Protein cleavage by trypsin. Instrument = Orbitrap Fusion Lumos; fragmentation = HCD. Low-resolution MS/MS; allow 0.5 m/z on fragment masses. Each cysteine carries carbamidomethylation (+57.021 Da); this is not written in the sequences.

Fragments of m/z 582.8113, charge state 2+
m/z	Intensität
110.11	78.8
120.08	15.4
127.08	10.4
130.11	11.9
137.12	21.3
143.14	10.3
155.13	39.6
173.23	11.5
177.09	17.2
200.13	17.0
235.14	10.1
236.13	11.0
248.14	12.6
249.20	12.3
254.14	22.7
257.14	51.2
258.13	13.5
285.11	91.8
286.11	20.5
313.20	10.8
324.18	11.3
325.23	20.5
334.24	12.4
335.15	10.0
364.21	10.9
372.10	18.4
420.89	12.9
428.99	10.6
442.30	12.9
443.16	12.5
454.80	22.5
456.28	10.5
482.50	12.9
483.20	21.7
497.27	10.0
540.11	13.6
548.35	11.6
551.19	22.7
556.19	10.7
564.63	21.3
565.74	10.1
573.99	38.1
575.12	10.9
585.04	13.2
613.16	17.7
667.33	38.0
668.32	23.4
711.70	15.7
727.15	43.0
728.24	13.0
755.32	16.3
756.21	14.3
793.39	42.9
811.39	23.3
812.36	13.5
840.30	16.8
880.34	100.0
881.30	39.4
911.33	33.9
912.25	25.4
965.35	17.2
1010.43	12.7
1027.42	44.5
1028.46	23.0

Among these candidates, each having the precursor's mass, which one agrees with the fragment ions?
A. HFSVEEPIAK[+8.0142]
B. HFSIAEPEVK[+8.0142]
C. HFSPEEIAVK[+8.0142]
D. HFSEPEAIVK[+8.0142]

HFSPEEIAVK[+8.0142], choice C.

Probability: 0.99
Fragment assignments: y1 +K[+8.0142] = 155.13, y2 +V = 254.14, y3 +A = 325.23, y7 = 793.39, y8 +S = 880.34, y9 +F = 1027.42, b2 +HF = 285.11, b3 +S = 372.10, b6 +PEE = 727.15, b7 +I = 840.30, b8 +A = 911.33, b9 +V = 1010.43, y1-H2O = 137.12, y2-H2O = 236.13, a2 = 257.14, precursor-H2O 2+ = 573.99, F immonium = 120.08, b6 M+1 = 728.24, y8 M+1 = 881.30, b8 M+1 = 912.25, y9 M+1 = 1028.46